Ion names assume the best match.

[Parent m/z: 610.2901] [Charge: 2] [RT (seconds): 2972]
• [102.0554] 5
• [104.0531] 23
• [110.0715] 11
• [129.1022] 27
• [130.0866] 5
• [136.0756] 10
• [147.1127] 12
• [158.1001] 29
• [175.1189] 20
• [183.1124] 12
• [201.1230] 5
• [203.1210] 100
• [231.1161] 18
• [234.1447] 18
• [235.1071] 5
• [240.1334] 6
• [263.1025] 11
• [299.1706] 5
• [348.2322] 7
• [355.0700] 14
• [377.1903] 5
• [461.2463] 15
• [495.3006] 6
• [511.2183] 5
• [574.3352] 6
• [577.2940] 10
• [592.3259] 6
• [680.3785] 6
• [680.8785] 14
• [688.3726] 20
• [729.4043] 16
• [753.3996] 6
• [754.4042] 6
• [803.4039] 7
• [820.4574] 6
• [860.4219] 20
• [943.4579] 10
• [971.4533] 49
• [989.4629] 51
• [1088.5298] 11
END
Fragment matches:
104.05,imm. M
175.12,y1
203.12,a2
231.12,b2
461.25,y4
574.34,y5
688.37,y6
803.40,y7
860.42,y8
971.45,y9-H2O
989.46,y9
1088.53,y10
Candidate: MVT[Formyl]GDNINTAR
Chance of being right: 90%
Calculated mass: 1218.5663 Da; Mass error: -0.5 ppm; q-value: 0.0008; Precursor neutral mass: 1218.566 Da; Order taken from the database: N8-A10

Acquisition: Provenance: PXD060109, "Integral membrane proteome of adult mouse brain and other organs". Material from Mus musculus was analysed. Enzyme: trypsin.